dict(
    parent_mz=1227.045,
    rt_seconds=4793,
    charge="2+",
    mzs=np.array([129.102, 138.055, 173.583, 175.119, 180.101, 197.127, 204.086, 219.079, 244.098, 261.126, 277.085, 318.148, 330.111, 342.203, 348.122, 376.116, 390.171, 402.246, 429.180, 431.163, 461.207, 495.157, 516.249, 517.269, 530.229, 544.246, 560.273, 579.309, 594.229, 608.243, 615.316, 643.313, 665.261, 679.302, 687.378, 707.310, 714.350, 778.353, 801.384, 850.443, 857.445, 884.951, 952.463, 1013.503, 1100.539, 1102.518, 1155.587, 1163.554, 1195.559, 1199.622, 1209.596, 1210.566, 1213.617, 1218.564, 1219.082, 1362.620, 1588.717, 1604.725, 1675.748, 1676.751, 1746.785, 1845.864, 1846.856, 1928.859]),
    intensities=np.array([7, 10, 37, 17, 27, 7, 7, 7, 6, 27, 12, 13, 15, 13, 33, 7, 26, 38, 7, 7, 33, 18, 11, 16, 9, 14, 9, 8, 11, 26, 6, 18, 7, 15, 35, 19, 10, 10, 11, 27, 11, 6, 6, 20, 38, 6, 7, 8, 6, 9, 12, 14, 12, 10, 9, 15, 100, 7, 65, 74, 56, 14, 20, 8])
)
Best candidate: IM(+15.99)EAM(+15.99)VASPEC(+45.99)LSYYGLDNIR, very high
Mods: oxidation on M2, oxidation on M5 and methylthio (MMTS) blocking on C11
Molecular formula: C104H165N25O35S4
Matched intensity: 73%
Bond coverage: 16 of 20
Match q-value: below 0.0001
Measured neutral mass: 2452.075 Da
Identified fragments:
* 175.12 = y1
* 197.13 = b2-CH4SO
* 219.08 = int. AM(+15.99)
* 261.13 = b2
* 277.09 = int. M(+15.99)E
* 318.15 = int. AM(+15.99)V
* 330.11 = int. M(+15.99)EA-H2O
* 348.12 = int. M(+15.99)EA
* 390.17 = b3
* 402.25 = y3
* 461.21 = b4
* 495.16 = int. M(+15.99)EAM(+15.99)
* 517.27 = y4
* 544.25 = b5-CH4SO
* 608.24 = b5
* 643.31 = b6-CH4SO
* 687.38 = y6
* 707.31 = b6
* 714.35 = b7-CH4SO
* 778.35 = b7
* 801.38 = b8-CH4SO
* 850.44 = y7
* 1013.50 = y8
* 1100.54 = y9
* 1213.62 = y10
* 1362.62 = y11
* 1588.72 = y13
* 1675.75 = y14
* 1676.75 = y14 M+1
* 1746.79 = y15
* 1845.86 = y16
* 1846.86 = y16 M+1

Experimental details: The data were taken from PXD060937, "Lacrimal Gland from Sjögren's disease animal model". Species: Mus musculus. Sample conditions: material: lacrimal gland; strain: BALB/c; health: healthy control; time: 38 weeks of age; extract: urea lysate, S-Trap tryptic digest. The enzyme used for digestion was trypsin. Instrument: Orbitrap Fusion ETD; fragmentation: HCD.